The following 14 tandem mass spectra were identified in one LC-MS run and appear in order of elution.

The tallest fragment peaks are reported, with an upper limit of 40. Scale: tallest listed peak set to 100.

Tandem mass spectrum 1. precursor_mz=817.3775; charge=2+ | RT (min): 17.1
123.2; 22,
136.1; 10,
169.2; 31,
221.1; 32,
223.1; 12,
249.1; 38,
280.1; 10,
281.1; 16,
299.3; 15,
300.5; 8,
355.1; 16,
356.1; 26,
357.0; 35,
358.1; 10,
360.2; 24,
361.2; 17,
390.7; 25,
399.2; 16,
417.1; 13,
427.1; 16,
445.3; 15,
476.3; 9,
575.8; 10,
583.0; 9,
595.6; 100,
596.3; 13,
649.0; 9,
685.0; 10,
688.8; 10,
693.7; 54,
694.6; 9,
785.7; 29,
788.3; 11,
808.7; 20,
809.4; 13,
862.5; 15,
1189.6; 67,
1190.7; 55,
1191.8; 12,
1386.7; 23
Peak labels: y3 +GRK at 360.2, y8 at 862.5, y11 +PDD at 1189.6, y11^2+ at 595.6, y13^2+ +PV at 693.7, b2 +M[Oxidation]T at 249.1, b4 +PV at 445.3, b4-H2O at 427.1, a2 at 221.1, prec-H2O^2+ at 808.7, prec-NH3^2+ at 809.4, y11 isotope at 1190.7
ID: M[Oxidation]TPVPDDTQASDGRK - highly likely, 90%
Modified residues: oxidation on M1 | Share of listed intensity explained: 51% | Residues the ladder does not order: M1-T2, P3-V4, P5-D7, T8-D12, G13-K15

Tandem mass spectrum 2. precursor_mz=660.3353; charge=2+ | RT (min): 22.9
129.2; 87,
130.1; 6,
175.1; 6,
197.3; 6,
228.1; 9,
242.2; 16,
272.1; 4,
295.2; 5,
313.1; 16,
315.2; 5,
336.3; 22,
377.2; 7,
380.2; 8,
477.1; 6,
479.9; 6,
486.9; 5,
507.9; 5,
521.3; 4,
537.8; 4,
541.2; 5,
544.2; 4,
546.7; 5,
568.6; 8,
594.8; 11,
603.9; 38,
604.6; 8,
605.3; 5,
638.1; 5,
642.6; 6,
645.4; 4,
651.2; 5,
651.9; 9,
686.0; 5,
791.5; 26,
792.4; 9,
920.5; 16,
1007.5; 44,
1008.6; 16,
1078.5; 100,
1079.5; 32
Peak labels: y1 +R at 175.1, y3 +AM at 377.2, y5 +EV at 605.3, y7 +GE at 791.5, y8 +E at 920.5, y9 +S at 1007.5, y10 +A at 1078.5, y11^2+ +K at 603.9, b2 +LK at 242.2, b3 +A at 313.1, b10^2+ at 507.9, y11-H2O^2+ at 594.8, b3-H2O at 295.2, y7 isotope at 792.4, y9 isotope at 1008.6, y10 isotope at 1079.5
ID: LKASEGEEVAMR - almost certain, 99%
Modified residues: none | Share of listed intensity explained: 59% | Residues the ladder does not order: G6-E7, E8-V9

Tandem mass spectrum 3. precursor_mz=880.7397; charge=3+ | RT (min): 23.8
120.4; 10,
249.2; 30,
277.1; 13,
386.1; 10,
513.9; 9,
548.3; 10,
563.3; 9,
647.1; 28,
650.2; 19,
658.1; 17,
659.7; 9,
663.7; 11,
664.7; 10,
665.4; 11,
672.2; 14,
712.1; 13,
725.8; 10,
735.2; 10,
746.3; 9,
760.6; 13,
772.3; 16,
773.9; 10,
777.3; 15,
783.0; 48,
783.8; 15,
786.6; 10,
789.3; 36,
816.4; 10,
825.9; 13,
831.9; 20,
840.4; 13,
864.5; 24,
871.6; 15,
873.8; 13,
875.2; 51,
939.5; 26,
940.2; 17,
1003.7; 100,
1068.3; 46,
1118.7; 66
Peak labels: y5 at 563.3, y15^2+ at 789.3, y18^2+ +DQG at 939.5, y20^2+ +GA at 1003.7, y21^2+ +E at 1068.3, y22^2+ +T at 1118.7, y24^3+ +EQ at 831.9, b2 +FE at 277.1, y8-H2O at 816.4, b13-H2O^2+ at 659.7, a2 at 249.2, b7-NH3 or y22^3+ at 746.3
ID: FEQTEGADQGGESVKKDEAASTEAR - highly likely, 90%
Modified residues: none | Share of listed intensity explained: 45% | Protein match: NADH-quinone oxidoreductase subunit NuoE (nuoE, A0AAX3WI28) | Taxon: Methylorubrum extorquens | Residues the ladder does not order: G6-A7, D8-G10, G11-A20, S21-R25

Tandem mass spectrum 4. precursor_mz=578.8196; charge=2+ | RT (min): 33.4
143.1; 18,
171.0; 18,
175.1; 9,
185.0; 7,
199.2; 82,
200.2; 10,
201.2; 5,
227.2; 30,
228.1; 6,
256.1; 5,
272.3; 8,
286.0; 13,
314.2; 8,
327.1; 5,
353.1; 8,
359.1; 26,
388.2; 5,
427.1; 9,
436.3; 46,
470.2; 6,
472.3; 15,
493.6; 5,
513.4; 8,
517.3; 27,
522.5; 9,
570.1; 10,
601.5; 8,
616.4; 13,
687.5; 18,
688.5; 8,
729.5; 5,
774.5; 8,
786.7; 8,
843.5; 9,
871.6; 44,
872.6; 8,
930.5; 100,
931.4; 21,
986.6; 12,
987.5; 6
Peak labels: y1 +R at 175.1, y2 +P at 272.3, y3 +S at 359.1, y4 +I at 472.3, y5 +E at 601.5, y6 +Q at 729.5, y8 +GG at 843.5, y9 +S at 930.5, y10^2+ +L at 522.5, b2 +IL at 227.2, b3 +S at 314.2, y10-H2O^2+ at 513.4, b4-H2O at 353.1, a2 at 199.2, prec-H2O^2+ at 570.1, y9 isotope at 931.4
ID: ILSGGQEISPR - almost certain, 99%
Modified residues: none | Share of listed intensity explained: 54% | Protein match: L,D-transpeptidase family protein (KEC54_08040, A0A1P8QIM4) | Taxon: Methylorubrum extorquens | Residues the ladder does not order: none

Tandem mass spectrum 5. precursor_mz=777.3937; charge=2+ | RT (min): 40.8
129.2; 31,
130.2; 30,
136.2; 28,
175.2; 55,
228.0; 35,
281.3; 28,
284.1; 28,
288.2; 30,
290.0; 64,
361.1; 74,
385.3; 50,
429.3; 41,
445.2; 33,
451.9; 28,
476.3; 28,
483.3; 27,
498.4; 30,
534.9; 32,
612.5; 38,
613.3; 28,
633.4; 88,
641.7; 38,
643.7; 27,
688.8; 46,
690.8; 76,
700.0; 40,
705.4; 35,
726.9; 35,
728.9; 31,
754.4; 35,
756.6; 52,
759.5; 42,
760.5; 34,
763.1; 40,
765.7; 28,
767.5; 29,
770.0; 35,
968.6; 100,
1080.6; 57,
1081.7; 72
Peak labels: y6 at 767.5, y9 +LAE at 1080.6, b2 +SS at 175.2, b3 +D at 290.0, b4 +A at 361.1, imm Y at 136.2
ID: SSDAILAEYRETAK - highly likely, 90%
Modified residues: none | Share of listed intensity explained: 18% | Residues the ladder does not order: L6-E8, Y9-K14

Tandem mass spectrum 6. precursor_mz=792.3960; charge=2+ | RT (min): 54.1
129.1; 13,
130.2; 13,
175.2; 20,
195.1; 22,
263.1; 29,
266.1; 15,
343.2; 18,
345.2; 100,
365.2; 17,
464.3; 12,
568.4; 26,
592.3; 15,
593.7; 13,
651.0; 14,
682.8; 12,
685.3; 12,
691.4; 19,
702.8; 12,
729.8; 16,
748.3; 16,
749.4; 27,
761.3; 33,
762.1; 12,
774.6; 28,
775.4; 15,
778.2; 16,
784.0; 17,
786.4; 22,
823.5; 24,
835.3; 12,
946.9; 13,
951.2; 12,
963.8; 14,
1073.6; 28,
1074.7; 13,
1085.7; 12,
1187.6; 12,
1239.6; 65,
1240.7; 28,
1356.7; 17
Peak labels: y1 +R at 175.2, y3 +GI at 345.2, y7 at 823.5, y9 +FD at 1085.7, y12 +DVG at 1356.7, b3 +ARD at 343.2, b7 at 761.3, b11 at 1239.6, b11 isotope at 1240.7
ID: ARDVGFDVTYDGIR - highly likely, 90%
Modified residues: none | Share of listed intensity explained: 38% | Protein match: Protein meaA (KEC54_01200, A0AAX3WFR7) | Taxon: Methylorubrum extorquens | Residues the ladder does not order: A1-R2, V4-G5, F6-D7, V8-D11, G12-I13

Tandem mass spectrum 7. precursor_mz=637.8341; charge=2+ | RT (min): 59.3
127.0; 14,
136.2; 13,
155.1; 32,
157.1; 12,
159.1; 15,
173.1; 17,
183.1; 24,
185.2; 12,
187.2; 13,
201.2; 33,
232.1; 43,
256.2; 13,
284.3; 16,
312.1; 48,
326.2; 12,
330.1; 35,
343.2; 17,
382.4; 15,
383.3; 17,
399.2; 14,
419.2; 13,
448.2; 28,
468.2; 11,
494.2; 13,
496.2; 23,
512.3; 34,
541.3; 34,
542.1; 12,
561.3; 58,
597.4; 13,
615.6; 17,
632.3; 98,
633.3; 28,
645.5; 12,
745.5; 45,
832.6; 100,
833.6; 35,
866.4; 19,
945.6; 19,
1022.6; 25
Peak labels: y2 +GR at 232.1, y4 +TD at 448.2, y5 +L at 561.3, y6 +A at 632.3, y7 +I at 745.5, y8 +S at 832.6, y9 +L at 945.6, b2 +EA at 201.2, b3 +E at 330.1, y1-H2O at 157.1, b2-H2O at 183.1, b3-H2O at 312.1, b5-H2O at 512.3, a2 at 173.1, y6 isotope at 633.3, y8 isotope at 833.6
ID: EAELSIALTDGR - almost certain, 99%
Modified residues: none | Share of listed intensity explained: 63% | Residues the ladder does not order: E1-A2, T9-D10, G11-R12

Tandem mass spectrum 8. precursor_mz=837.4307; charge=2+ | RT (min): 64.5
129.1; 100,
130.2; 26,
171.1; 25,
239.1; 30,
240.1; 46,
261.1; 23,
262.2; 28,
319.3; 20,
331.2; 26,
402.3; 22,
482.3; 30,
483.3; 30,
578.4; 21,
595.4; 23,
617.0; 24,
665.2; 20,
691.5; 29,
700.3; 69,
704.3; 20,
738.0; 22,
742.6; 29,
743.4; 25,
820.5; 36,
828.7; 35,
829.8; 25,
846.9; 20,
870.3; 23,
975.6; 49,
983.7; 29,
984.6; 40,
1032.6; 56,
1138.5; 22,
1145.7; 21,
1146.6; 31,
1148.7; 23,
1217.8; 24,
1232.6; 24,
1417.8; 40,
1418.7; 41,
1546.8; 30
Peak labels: y2 +DK at 262.2, y3 +G at 319.3, y4 +Y at 482.3, y5 +L at 595.4, y6 +F at 742.6, y7 +Q at 870.3, y8 +L at 983.7, y9 +Y at 1146.6, y10 +A at 1217.8, y12 +AE at 1417.8, b6 at 691.5, y1-H2O at 129.1, y5-NH3 at 578.4, y11-H2O^2+ at 665.2, b2-H2O at 239.1, prec-H2O^2+ at 828.7, y12 isotope at 1418.7
ID: KQAEAYLQFLYGDK - almost certain, 99%
Modified residues: none | Share of listed intensity explained: 44% | Residues the ladder does not order: K1-Q2, A3-E4, D13-K14

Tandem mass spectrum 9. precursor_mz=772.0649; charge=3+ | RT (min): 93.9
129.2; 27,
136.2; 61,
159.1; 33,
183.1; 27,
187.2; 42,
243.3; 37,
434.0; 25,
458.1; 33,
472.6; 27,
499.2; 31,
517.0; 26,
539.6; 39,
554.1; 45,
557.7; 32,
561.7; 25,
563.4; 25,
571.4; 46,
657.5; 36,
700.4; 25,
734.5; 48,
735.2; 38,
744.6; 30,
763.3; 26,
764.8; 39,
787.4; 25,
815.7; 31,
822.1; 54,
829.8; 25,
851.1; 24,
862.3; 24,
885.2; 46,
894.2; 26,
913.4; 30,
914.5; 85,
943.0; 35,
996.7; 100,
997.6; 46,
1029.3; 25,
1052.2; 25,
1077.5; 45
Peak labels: y7 at 657.5, y10 +PLE at 996.7, b9 at 914.5, b9^2+ at 458.1, b10 +Y at 1077.5, b10^2+ at 539.6, b14^2+ at 764.8, b15^2+ +E at 829.8, a8 at 787.4, imm Y at 136.2, y10 isotope at 997.6
ID: DGNGRDEAVYLQPLEAIVAAGR - highly likely, 90%
Modified residues: none | Share of listed intensity explained: 36% | Residues the ladder does not order: D1-V9, L11-Q12, P13-L14, A16-R22

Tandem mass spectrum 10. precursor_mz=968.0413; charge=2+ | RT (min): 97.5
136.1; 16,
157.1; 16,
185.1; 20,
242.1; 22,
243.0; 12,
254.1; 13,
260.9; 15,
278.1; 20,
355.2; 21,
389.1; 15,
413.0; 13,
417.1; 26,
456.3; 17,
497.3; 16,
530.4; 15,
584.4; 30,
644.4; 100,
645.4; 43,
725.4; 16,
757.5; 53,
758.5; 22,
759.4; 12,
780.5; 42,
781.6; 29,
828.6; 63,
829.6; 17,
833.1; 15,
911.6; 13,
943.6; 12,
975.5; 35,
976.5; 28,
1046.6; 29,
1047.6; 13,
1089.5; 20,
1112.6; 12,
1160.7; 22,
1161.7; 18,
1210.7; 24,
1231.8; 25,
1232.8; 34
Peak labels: y5 at 584.4, y7 +PV at 780.5, y8 +M at 911.6, y11 +VAE at 1210.7, b2 +LQ at 242.1, b3 +L at 355.2, b7 at 725.4, y1-H2O at 157.1
ID: LQLADAIVAEMPVPQAIR - highly likely, 90%
Modified residues: none | Share of listed intensity explained: 19% | Residues the ladder does not order: L1-Q2, A4-I7, V8-E10, P12-V13, P14-R18

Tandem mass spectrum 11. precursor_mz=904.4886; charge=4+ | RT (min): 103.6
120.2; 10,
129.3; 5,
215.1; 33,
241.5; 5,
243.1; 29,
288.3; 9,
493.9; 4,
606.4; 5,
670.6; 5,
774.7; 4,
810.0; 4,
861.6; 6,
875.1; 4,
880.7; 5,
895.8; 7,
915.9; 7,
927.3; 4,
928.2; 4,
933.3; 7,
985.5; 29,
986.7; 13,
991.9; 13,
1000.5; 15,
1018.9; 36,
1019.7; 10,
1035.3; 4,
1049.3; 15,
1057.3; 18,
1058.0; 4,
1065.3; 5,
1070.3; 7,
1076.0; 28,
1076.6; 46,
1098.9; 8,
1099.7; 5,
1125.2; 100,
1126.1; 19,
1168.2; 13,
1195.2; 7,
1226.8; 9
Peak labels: y2 +LR at 288.3, y9 at 985.5, y11 +KL at 1226.8, y12^2+ +L at 670.6, y19^2+ at 991.9, y20^2+ +D at 1049.3, y21^2+ +V at 1098.9, y24^3+ +TRE at 861.6, y29^3+ at 1018.9, y30^3+ +D at 1057.3, y31^3+ +G at 1076.0, y32^3+ +F at 1125.2, y33^3+ +E at 1168.2, b2 +LE at 243.1, b23^2+ at 1195.2, a2 at 215.1, imm F at 120.2, y9 isotope at 986.7
ID: LEFGDGSIDVTREVDGGLQTVSLKLPAIVTTDLR - highly likely, 90%
Modified residues: none | Share of listed intensity explained: 68% | Protein match: Electron transfer flavoprotein subunit beta (etfB, A0A2N9AUN4) | Taxon: Methylorubrum extorquens | Residues the ladder does not order: G6-V10, T11-E13, G16-S22, K24-L25, P26-D32, L33-R34

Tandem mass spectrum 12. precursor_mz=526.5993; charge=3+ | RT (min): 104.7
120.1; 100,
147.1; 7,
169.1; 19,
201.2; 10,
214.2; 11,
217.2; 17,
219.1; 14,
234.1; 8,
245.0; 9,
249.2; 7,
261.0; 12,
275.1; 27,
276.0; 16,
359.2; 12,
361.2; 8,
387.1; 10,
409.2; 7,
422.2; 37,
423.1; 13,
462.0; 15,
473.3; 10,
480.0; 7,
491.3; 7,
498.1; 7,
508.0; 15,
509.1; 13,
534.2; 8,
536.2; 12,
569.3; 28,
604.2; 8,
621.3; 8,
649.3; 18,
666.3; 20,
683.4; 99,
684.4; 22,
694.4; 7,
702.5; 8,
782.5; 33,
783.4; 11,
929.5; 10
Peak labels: y1 +K at 147.1, y3 +GA at 275.1, y4 +F at 422.2, y5 +F at 569.3, y6 +N at 683.4, y7 +V at 782.5, y8 +F at 929.5, b6 at 649.3, y2-NH3 at 201.2, y6-NH3 at 666.3, a2 at 217.2, a6 at 621.3, imm F at 120.1, y4 isotope at 423.1, y6 isotope at 684.4, y7 isotope at 783.4
ID: IMEFGAFVNFFGAK - almost certain, 99%
Modified residues: none | Share of listed intensity explained: 65% | Protein match: Polyribonucleotide nucleotidyltransferase (pnp, A9W8P8) | Taxon: Methylorubrum extorquens | Residues the ladder does not order: I1-A6, G12-A13

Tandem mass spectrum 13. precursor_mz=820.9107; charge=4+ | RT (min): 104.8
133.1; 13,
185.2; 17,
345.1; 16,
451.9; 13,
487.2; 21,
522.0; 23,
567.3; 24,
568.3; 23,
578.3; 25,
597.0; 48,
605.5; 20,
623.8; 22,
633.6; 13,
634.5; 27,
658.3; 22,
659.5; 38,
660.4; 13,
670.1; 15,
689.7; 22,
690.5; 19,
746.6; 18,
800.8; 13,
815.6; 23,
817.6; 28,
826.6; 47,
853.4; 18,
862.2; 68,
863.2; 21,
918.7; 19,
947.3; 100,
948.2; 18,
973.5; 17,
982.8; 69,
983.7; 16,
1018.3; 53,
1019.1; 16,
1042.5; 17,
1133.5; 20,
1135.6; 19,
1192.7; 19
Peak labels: y12 at 1135.6, y13 +G at 1192.7, y13^2+ at 597.0, y15^2+ +LW at 746.6, y16^2+ +C[Carbamidomethyl] at 826.6, y17^2+ +A at 862.2, y18^2+ +I at 918.7, y19^2+ +G at 947.3, y20^2+ +A at 982.8, y21^2+ +A at 1018.3, b2 +LA at 185.2, b8 at 658.3, b10^2+ +PF at 451.9, b11 +A at 973.5, b12 +C[Carbamidomethyl] at 1133.5, b12^2+ at 567.3, b14^2+ +IA at 659.5, b18^2+ at 815.6
ID: LAGSSGANPFAC[Carbamidomethyl]IAAGIAC[Carbamidomethyl]LWGPAHGGANEAALK - highly likely, 90%
Modified residues: carbamidomethylation on C12 and carbamidomethylation on C19 | Share of listed intensity explained: 60% | Protein match: Citrate synthase (gltA, A0A1S1NWJ6) | Taxon: Methylorubrum extorquens | Residues the ladder does not order: L1-A2, G3-N8, P9-F10, L20-W21, P23-K34

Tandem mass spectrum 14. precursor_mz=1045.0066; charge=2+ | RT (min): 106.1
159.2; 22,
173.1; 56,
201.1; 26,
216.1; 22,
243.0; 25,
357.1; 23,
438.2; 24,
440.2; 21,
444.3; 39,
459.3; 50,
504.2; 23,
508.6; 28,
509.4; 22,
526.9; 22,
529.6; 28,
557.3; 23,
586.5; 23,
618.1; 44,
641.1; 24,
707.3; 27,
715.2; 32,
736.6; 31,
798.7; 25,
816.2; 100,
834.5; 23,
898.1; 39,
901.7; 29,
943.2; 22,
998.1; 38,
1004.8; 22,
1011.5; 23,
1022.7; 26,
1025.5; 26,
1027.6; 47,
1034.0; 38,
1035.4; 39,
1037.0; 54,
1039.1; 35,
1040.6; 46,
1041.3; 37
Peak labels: y4 at 459.3, y7 +IED at 816.2, b2 +TV at 201.1, b4 +GW at 444.3, b5 +I at 557.3, a2 at 173.1, prec-NH3^2+ at 1037.0, imm W at 159.2
ID: TVGWIAQWAEMIEDPSQK - highly likely, 90%
Modified residues: none | Share of listed intensity explained: 28% | Protein match: Citrate synthase (gltA, A0A1S1NWJ6) | Taxon: Methylorubrum extorquens | Residues the ladder does not order: T1-V2, G3-W4, A6-M11, I12-D14, P15-K18

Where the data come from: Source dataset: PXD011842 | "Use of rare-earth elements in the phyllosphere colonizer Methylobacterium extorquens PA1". The sample was obtained from Methylorubrum extorquens PA1. Recorded for this sample: strain: PA1; material: bacterial cells. enzyme=trypsin. Acquired on Orbitrap Fusion with HCD. Fragment tolerance: 0.5 m/z.